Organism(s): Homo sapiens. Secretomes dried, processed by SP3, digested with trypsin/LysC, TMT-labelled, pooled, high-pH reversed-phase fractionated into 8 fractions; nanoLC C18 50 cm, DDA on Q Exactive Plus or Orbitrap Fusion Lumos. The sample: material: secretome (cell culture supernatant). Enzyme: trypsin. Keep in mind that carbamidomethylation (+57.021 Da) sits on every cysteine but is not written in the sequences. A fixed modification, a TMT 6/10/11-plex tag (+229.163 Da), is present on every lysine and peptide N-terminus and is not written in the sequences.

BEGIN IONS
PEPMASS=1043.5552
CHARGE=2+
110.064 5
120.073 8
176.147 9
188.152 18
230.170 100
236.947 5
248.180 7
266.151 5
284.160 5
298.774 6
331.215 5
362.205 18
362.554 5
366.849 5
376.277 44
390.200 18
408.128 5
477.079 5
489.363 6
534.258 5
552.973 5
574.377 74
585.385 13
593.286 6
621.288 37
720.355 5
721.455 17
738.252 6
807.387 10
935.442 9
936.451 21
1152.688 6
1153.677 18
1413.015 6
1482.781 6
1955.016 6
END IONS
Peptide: CSGSVSQPSVFFPTK
Confidence in the match: very strong
Mods: only the fixed ones; Calculated monoisotopic mass: 2085.0971 Da; Precursor error: -0.6 ppm; From protein: Reelin (RELN, P78509); Protein positions: 2800-2814; Organism: Homo sapiens; Observed mass: 2085.096 Da; Residues whose order the peaks leave open: S2-G3, P8-F12, P13-T14
Fragment assignments:
ion	m/z
whole tag	230.17
int. PSV-H2O	266.15
int. PSV	284.16
a1	362.21
y1	376.28
b1	390.20
b3	534.26
y3	574.38
b4	621.29
b5	720.36
b6	807.39
b7	935.44